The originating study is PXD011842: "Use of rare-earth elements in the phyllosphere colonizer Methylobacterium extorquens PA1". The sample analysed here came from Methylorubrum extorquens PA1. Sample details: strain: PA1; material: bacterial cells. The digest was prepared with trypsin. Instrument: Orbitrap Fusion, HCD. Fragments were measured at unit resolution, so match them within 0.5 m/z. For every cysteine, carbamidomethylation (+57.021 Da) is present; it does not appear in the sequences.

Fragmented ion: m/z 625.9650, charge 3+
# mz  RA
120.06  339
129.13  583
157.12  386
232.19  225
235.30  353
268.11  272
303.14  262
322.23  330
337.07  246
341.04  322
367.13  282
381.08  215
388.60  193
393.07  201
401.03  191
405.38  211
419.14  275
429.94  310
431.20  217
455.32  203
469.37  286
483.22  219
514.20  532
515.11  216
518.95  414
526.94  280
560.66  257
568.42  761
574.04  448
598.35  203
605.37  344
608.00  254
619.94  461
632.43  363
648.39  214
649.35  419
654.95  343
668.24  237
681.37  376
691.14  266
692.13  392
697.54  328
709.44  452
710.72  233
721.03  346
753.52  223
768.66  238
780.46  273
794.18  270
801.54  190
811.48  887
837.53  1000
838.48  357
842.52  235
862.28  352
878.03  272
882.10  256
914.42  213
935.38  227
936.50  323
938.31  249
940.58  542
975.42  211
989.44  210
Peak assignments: immonium F = 120.06, a1 = 129.13, y3^2 = 235.30, y2 = 322.23, b9^2 = 419.14, y3 = 469.37, y4 = 568.42, b13^2 = 654.95, y5 = 697.54, b7 = 709.44, b8 = 780.46, y6 = 811.48, b9 = 837.53, b9+i = 838.48, b16-18^2 = 842.52, b10 = 936.50, y7 = 940.58
Putative peptide: RGMGSGYAGVENEVFFR, probability 0.99
Molecular formula: C82H122N24O25S; Calculated monoisotopic mass: 1874.8734 Da; Mass error: -0.1 ppm; Share of listed intensity explained: 37%; Protein match: NAD(P) transhydrogenase subunit beta (pntB, A0A1S1P869); Species: Methylorubrum extorquens; Order not shown by the fragments: R1-Y7, F16-R17